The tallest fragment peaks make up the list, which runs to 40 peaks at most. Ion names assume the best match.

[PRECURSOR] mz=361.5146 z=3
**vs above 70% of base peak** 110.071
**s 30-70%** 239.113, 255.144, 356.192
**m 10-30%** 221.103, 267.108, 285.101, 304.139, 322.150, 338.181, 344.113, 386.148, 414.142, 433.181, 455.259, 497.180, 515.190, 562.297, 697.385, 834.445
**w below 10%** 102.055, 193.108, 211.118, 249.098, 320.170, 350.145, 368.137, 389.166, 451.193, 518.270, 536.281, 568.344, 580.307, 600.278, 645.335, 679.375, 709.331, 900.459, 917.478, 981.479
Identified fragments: y2 = 255.144, y3 = 356.192, y4 = 455.259, y5 = 568.344, y6 = 697.385, y7 = 834.445, y8 = 981.479, b3 = 386.148, b4 = 515.190, y3-H2O = 338.181, y6-H2O = 679.375, y8-CH4SO = 917.478, b3-CH4SO = 322.150, b3-H2O = 368.137, b4-CH4SO = 451.193, b4-H2O = 497.180, b6-H2O = 709.331, internal TH-CO = 211.118, internal TH-H2O = 221.103, internal TH = 239.113, internal HE-H2O = 249.098, internal HE = 267.108, internal M(ox)H = 285.101, internal M(ox)HE = 414.142, E immonium = 102.055, H immonium = 110.071
Putative peptide: TM(ox)HELVTHV (prob. 99%)
Calculated monoisotopic mass: 1081.5226 Da | Error: -0.6 ppm | Bond coverage: 7 of 8 | Residues whose order the peaks leave open: H8-V9

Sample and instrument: These peptides were analyzed without prior protease digestion. Instrument = Orbitrap Fusion Lumos.